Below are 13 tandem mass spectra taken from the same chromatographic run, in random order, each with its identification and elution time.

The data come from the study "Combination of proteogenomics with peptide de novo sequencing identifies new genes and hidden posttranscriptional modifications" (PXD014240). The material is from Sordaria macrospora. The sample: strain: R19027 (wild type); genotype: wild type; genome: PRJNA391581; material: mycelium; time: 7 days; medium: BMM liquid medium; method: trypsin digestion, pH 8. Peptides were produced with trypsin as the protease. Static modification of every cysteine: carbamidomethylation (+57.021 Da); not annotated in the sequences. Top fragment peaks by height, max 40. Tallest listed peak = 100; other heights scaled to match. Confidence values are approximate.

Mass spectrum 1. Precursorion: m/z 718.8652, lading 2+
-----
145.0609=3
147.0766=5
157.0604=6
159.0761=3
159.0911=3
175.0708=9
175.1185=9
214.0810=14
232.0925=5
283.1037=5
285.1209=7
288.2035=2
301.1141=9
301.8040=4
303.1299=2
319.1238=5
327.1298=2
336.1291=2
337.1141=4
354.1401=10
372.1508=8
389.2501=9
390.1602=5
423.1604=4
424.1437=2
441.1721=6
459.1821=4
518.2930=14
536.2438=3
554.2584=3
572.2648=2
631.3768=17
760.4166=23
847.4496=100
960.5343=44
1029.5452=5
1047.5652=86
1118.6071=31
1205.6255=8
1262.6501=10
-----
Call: SSGSASLSEIETLR, probability 99%
Interpreted peaks: 145.0609 int SG; 147.0766 a2; 157.0604 b2-H2O; 159.0761 int SA; 175.0708 b2; 175.1185 y1; 214.0810 b3-H2O; 232.0925 b3; 288.2035 y2; 301.1141 b4-H2O; 303.1299 int SGSA; 319.1238 b4; 372.1508 b5-H2O; 389.2501 y3; 390.1602 b5; 459.1821 b6-H2O; 518.2930 y4; 572.2648 b7-H2O; 631.3768 y5; 760.4166 y6; 847.4496 y7; 960.5343 y8; 1029.5452 y9-H2O; 1047.5652 y9; 1118.6071 y10; 1205.6255 y11; 1262.6501 y12
tR = 46.8 min

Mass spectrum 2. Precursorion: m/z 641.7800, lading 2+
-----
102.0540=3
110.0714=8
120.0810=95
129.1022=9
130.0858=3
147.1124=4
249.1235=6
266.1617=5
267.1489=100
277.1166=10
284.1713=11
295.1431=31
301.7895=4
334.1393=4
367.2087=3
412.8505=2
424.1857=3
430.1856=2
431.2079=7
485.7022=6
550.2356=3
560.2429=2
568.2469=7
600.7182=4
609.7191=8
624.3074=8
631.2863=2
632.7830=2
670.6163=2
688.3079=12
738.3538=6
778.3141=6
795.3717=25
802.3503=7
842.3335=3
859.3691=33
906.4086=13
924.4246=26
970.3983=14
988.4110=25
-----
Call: FFEGNGAEM[Oxidation]HK, probability 99%
Interpreted peaks: 102.0540 E immonium; 110.0714 H immonium; 120.0810 F immonium; 129.1022 y1-H2O; 130.0858 y1-NH3; 147.1124 y1; 249.1235 int FE-CO; 266.1617 y2-H2O; 267.1489 a2; 277.1166 int FE; 284.1713 y2; 295.1431 b2; 334.1393 int FEG; 367.2087 y3-CH4SO; 424.1857 b3; 430.1856 y8++; 431.2079 y3; 485.7022 y9-H2O++; 560.2429 y4; 568.2469 y10++; 624.3074 y6-CH4SO; 631.2863 y5; 688.3079 y6; 738.3538 y7-CH4SO; 795.3717 y8-CH4SO; 802.3503 y7; 859.3691 y8; 970.3983 y9-H2O; 988.4110 y9
tR = 11.2 min

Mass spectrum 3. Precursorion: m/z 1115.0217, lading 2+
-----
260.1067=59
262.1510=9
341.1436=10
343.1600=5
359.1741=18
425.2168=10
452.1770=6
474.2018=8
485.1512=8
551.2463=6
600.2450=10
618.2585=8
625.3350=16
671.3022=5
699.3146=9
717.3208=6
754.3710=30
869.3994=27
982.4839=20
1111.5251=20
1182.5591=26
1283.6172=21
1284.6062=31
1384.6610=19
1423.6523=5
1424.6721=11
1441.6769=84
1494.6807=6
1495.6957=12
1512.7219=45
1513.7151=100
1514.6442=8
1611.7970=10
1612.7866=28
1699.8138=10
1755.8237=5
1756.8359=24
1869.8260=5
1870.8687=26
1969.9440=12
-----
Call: MQVDGSVAGTTAEIDESLYSR, probability 99%
Interpreted peaks: 260.1067 b2; 262.1510 y2; 343.1600 int QVD; 359.1741 b3; 425.2168 y3; 474.2018 b4; 600.2450 b6-H2O; 618.2585 b6; 625.3350 y5; 699.3146 b7-H2O; 717.3208 b7; 754.3710 y6; 869.3994 y7; 982.4839 y8; 1111.5251 y9; 1182.5591 y10; 1283.6172 y11; 1384.6610 y12; 1423.6523 y13-H2O; 1424.6721 y13-NH3; 1441.6769 y13; 1495.6957 y14-NH3; 1512.7219 y14; 1611.7970 y15; 1755.8237 y17; 1870.8687 y18; 1969.9440 y19
tR = 62.7 min

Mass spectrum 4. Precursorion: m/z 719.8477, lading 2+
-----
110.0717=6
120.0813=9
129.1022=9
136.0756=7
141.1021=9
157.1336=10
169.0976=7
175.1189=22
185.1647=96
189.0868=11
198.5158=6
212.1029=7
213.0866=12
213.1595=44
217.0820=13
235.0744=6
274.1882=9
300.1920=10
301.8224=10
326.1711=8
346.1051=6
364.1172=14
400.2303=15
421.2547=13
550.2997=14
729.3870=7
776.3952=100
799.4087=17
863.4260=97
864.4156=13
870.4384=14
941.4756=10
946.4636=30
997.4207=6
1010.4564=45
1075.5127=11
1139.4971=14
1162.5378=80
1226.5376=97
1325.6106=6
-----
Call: IVSEM[Oxidation]SPEEFVR, probability 99%
Interpreted peaks: 120.0813 F immonium; 175.1189 y1; 185.1647 a2; 189.0868 int SE-CO; 213.1595 b2; 217.0820 int SE; 235.0744 int M[Oxidation]S; 274.1882 y2; 300.1920 b3; 346.1051 int SEM[Oxidation]-H2O; 364.1172 int SEM[Oxidation]; 421.2547 y3; 550.2997 y4; 776.3952 y6; 863.4260 y7; 946.4636 y8-CH4SO; 1010.4564 y8; 1075.5127 y9-CH4SO; 1139.4971 y9; 1162.5378 y10-CH4SO; 1226.5376 y10; 1325.6106 y11
tR = 39.8 min

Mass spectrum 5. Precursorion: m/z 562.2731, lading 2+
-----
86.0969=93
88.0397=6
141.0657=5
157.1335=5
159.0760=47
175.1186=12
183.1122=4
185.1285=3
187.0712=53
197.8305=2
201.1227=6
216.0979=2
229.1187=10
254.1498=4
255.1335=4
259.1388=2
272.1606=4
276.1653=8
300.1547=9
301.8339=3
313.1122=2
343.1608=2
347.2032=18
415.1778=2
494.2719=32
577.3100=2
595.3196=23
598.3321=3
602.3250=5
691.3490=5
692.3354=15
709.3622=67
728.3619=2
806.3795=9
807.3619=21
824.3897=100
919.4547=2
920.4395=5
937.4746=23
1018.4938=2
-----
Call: DALDNTFATR, probability 99%
Interpreted peaks: 86.0969 L/I immonium; 88.0397 a1; 157.1335 int AL-CO; 159.0760 a2; 175.1186 y1; 185.1285 int AL; 187.0712 b2; 201.1227 int LD-CO; 216.0979 int NT; 229.1187 int LD; 259.1388 y2-NH3; 272.1606 a3; 276.1653 y2; 300.1547 b3; 343.1608 int LDN; 347.2032 y3; 415.1778 b4; 494.2719 y4; 577.3100 y5-H2O; 595.3196 y5; 691.3490 y6-H2O; 692.3354 y6-NH3; 709.3622 y6; 806.3795 y7-H2O; 807.3619 y7-NH3; 824.3897 y7; 919.4547 y8-H2O; 920.4395 y8-NH3; 937.4746 y8
tR = 36.9 min

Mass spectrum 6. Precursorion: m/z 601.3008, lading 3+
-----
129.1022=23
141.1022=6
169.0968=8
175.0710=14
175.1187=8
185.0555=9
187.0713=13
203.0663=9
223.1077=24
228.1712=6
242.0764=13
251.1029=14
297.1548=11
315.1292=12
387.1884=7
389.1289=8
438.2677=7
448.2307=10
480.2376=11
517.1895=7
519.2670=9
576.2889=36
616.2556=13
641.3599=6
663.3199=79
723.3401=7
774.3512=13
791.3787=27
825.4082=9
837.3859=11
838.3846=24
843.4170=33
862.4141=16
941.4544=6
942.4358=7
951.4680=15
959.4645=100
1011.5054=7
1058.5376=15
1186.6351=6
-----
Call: DSGEQVKVPAQSGASWR, probability 99%
Interpreted peaks: 141.1022 int PA-CO; 169.0968 int PA; 175.0710 a2; 175.1187 y1; 185.0555 b2-H2O; 187.0713 int GE; 203.0663 b2; 228.1712 int VK; 242.0764 b3-H2O; 297.1548 int PAQ; 315.1292 int GEQ; 387.1884 y7-H2O++; 389.1289 b4; 448.2307 y3; 480.2376 y9++; 517.1895 b5; 519.2670 y4; 576.2889 y5; 616.2556 b6; 663.3199 y6; 774.3512 y7-NH3; 791.3787 y7; 825.4082 b8-H2O; 843.4170 b8; 862.4141 y8; 941.4544 y9-H2O; 942.4358 y9-NH3; 959.4645 y9; 1011.5054 b10; 1058.5376 y10; 1186.6351 y11
tR = 32.2 min

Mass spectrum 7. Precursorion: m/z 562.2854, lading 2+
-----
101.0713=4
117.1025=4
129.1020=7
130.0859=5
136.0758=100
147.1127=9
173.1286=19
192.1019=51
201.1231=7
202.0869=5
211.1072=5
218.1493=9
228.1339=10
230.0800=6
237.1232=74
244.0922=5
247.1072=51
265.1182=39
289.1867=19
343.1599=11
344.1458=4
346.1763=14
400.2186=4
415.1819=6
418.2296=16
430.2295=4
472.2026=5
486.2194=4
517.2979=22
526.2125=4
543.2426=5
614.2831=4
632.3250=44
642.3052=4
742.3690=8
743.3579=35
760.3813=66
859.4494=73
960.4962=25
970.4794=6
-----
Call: YTVQDVEAAK, probability 99%
Interpreted peaks: 101.0713 Q immonium; 129.1020 y1-H2O; 130.0859 y1-NH3; 136.0758 Y immonium; 147.1127 y1; 201.1231 y2-NH3; 218.1493 y2; 228.1339 int VQ; 237.1232 a2; 244.0922 int QD; 247.1072 b2-H2O; 265.1182 b2; 289.1867 y3; 343.1599 int VQD; 344.1458 int DVE; 346.1763 b3-H2O; 400.2186 y4-H2O; 415.1819 int DVEA; 418.2296 y4; 430.2295 y8++; 472.2026 int QDVE; 517.2979 y5; 632.3250 y6; 742.3690 y7-H2O; 743.3579 y7-NH3; 760.3813 y7; 859.4494 y8; 960.4962 y9
tR = 24.8 min

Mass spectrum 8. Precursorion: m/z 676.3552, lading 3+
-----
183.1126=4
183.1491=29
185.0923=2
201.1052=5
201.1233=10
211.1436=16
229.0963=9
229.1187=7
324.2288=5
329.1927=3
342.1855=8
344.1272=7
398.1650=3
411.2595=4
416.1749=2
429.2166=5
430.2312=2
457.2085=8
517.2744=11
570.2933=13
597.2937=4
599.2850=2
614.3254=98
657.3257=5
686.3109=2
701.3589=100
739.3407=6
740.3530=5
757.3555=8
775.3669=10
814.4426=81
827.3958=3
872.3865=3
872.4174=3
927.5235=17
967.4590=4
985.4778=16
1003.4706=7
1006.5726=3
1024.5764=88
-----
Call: IDPMLSTSSAPILSPSTGPR, probability 99%
Interpreted peaks: 183.1491 int PI-CO; 185.0923 int SP; 201.1233 a2; 211.1436 int PI; 229.1187 b2; 324.2288 int PIL; 329.1927 y3; 342.1855 int PML; 344.1272 int DPM; 411.2595 int PILS; 429.2166 a4; 457.2085 b4; 517.2744 y5; 570.2933 b5; 597.2937 y6-NH3; 614.3254 y6; 657.3257 b6; 701.3589 y7; 740.3530 b7-H2O; 814.4426 y8; 827.3958 b8-H2O; 927.5235 y9; 985.4778 b10-H2O; 1003.4706 b10; 1006.5726 y10-H2O; 1024.5764 y10
tR = 67.7 min

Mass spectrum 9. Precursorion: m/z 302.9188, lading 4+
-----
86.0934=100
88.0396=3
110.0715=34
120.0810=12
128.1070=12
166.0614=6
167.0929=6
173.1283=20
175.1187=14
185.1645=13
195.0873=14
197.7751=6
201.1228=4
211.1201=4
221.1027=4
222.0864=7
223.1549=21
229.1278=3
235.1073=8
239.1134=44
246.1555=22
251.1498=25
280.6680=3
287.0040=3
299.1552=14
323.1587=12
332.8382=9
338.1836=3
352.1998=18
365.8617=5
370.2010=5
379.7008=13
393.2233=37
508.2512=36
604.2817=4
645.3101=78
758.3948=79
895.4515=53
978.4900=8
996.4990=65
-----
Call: LVTHLHDFAR, probability 99%
Interpreted peaks: 88.0396 D immonium; 110.0715 H immonium; 120.0810 F immonium; 173.1283 int VT-CO; 175.1187 y1; 185.1645 a2; 201.1228 int VT; 211.1201 int TH-CO; 221.1027 int TH-H2O; 223.1549 int HL-CO; 229.1278 y2-NH3; 239.1134 int TH; 246.1555 y2; 251.1498 int HL; 299.1552 y7+++; 323.1587 y5++; 332.8382 y8+++; 338.1836 int VTH; 352.1998 int THL; 365.8617 y9+++; 379.7008 y6++; 393.2233 y3; 508.2512 y4; 645.3101 y5; 758.3948 y6; 895.4515 y7; 978.4900 y8-H2O; 996.4990 y8
tR = 18.4 min

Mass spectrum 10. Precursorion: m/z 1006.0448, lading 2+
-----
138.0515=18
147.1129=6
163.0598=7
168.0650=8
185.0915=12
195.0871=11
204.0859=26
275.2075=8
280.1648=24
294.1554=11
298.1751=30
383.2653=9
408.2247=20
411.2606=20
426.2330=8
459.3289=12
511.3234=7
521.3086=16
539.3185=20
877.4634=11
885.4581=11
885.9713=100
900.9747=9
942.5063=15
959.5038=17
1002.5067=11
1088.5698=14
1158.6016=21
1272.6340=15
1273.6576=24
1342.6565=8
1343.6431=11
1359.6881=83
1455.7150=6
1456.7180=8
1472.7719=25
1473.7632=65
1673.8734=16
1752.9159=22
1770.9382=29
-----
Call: AGIPSIISNAQNQEEALKK, probability 99%
Interpreted peaks: 147.1129 y1; 275.2075 y2; 280.1648 int IPS-H2O; 298.1751 int IPS; 408.2247 b5-H2O; 411.2606 int IPSI; 426.2330 b5; 459.3289 y4; 511.3234 a6; 521.3086 b6-H2O; 539.3185 b6; 959.5038 y8; 1158.6016 y10; 1342.6565 y12-NH3; 1359.6881 y12; 1472.7719 y13; 1752.9159 y16-NH3
tR = 48.6 min

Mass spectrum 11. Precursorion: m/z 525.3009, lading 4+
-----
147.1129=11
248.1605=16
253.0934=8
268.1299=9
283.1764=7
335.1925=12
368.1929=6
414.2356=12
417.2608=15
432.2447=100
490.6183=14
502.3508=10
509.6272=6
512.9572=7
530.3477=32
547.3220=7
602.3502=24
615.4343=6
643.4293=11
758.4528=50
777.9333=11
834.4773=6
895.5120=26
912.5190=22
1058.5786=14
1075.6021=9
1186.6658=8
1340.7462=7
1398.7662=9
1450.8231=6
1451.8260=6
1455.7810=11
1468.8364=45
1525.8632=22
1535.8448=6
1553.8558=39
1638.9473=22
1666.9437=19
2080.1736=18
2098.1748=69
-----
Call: RLFLIDHYKPGGVGIPSTK, probability 99%
Interpreted peaks: 147.1129 y1; 248.1605 y2; 253.0934 int DH; 283.1764 int KPG; 335.1925 y3; 368.1929 int PGGVG; 414.2356 y4-H2O; 417.2608 b3; 432.2447 y4; 502.3508 a4; 530.3477 b4; 602.3502 y6; 615.4343 a5; 643.4293 b5; 758.4528 b6; 895.5120 b7; 912.5190 y10; 1058.5786 b8; 1186.6658 b9; 1340.7462 b11; 1525.8632 a14; 1535.8448 b14-H2O; 1553.8558 b14; 1638.9473 a15; 1666.9437 b15; 2098.1748 precursor
tR = 47.4 min

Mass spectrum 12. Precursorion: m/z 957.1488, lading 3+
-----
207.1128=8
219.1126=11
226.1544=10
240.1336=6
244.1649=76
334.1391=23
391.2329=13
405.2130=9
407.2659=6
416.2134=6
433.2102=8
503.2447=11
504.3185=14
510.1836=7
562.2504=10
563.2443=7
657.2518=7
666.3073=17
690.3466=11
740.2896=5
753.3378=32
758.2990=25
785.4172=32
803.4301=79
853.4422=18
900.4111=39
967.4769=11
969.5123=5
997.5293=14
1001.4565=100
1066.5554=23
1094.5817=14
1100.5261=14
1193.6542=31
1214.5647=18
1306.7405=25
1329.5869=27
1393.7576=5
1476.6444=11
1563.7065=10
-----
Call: FADVEKLPPPVLSFDNVTFSYSGDPK, probability 99%
Interpreted peaks: 219.1126 b2; 226.1544 y2-H2O; 244.1649 y2; 334.1391 b3; 391.2329 int PPPV; 405.2130 a4; 407.2659 int PPVL; 416.2134 y4; 433.2102 b4; 503.2447 y5; 504.3185 int PPPVL; 562.2504 b5; 666.3073 y6; 690.3466 b6; 753.3378 y7; 785.4172 b7-H2O; 803.4301 b7; 900.4111 y8; 997.5293 b9; 1001.4565 y9; 1094.5817 b10; 1100.5261 y10; 1193.6542 b11; 1214.5647 y11; 1306.7405 b12; 1329.5869 y12; 1393.7576 b13; 1476.6444 y13; 1563.7065 y14
tR = 85.1 min

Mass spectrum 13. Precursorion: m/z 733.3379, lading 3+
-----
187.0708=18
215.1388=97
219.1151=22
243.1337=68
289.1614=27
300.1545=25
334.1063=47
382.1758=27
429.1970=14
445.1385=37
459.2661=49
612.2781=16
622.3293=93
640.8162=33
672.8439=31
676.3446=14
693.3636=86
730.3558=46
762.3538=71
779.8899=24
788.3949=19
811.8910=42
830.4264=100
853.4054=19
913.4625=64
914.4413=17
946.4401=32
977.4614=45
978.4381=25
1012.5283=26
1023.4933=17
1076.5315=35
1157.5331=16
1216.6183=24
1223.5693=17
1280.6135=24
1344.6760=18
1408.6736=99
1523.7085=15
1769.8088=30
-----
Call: LEGEM[Oxidation]VDGAGFVM[Oxidation]HAYGLGGR, probability 99%
Interpreted peaks: 187.0708 int EG; 215.1388 a2; 243.1337 b2; 289.1614 y3; 300.1545 b3; 334.1063 int GEM[Oxidation]; 429.1970 b4; 459.2661 y5; 622.3293 y6; 640.8162 y12++; 693.3636 y7; 730.3558 y15-CH4SO++; 762.3538 y15++; 779.8899 y16-CH4SO++; 811.8910 y16++; 830.4264 y8; 913.4625 y9-CH4SO; 946.4401 y19-CH4SO++; 977.4614 y9; 978.4381 y19++; 1012.5283 y10-CH4SO; 1076.5315 y10; 1216.6183 y12-CH4SO; 1280.6135 y12; 1344.6760 y14-CH4SO; 1408.6736 y14; 1523.7085 y15; 1769.8088 y17
tR = 52.1 min